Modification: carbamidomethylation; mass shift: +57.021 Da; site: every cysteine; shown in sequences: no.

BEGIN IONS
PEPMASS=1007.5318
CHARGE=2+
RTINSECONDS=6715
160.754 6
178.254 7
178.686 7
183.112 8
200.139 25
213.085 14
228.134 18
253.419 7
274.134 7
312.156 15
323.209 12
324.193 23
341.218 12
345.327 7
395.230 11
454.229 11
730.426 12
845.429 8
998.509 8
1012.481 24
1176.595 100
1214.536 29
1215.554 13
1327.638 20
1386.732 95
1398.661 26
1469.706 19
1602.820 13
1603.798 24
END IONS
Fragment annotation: 730.426 = y6+ | 1176.595 = y10+ | 1386.732 = y12+ | 1602.820 = y14+ | 228.134 = b2+ | 341.218 = b3+ | 323.209 = b3-H2O+ | 324.193 = b3-NH3+ | 395.230 = b4-NH3+ | 200.139 = a2+ | 998.509 = precursor-H2O++
Best match: QVLASEPIPFSDLQQVSR
Confidence: 90%
Other contenders: -
Theoretical neutral mass: 2013.0531 Da
Explained intensity: 57%
Cleavages seen: 6 of 17
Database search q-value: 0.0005
From protein: Ragulator complex protein LAMTOR1 (LAMTOR1, Q6IAA8)
Protein positions: 117-134

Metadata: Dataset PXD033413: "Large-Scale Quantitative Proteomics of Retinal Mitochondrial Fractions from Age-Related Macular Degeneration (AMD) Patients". This sample is of Homo sapiens origin. Recorded for this sample: material: retinal pigment epithelium, organelle-enriched fraction; clinical group: early AMD (Minnesota Grading System stage 2). Proteins were cut into peptides with trypsin. Measurements were performed with Orbitrap Fusion Lumos as the instrument.